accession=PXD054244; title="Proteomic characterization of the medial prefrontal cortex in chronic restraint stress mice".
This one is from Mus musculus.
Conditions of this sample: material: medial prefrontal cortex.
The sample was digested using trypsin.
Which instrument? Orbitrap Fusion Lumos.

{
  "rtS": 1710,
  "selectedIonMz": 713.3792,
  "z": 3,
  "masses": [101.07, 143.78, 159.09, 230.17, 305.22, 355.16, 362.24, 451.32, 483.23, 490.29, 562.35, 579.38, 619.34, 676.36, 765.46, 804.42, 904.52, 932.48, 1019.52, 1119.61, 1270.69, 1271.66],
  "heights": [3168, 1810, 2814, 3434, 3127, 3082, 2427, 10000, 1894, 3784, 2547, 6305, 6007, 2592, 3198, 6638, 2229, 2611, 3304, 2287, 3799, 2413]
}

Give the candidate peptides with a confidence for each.
[TMTpro]-GQEGQQSPEQWQK[TMTpro] (firm, 99%)

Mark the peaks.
{"immonium Q": 101.07, "immonium W": 159.09, "intact tag": 305.22, "internal PEQ": 355.16, "b1": 362.24, "y1": 451.32, "b2": 490.29, "y2-NH3": 562.35, "y2": 579.38, "b3": 619.34, "b4": 676.36, "y3": 765.46, "b5": 804.42, "b6": 932.48, "b7": 1019.52, "y6": 1119.61}

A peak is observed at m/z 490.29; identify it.
At m/z 490.29: b2, corresponding to the first 2 residues (GQ), charge 1+.

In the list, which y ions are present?
y1, y2, y3 and y6.

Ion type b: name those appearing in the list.
b1, b2, b3, b4, b5, b6 and b7.

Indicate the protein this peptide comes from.
Potassium channel subfamily T member 2 (Kcnt2, D3Z649), residues 467 to 479.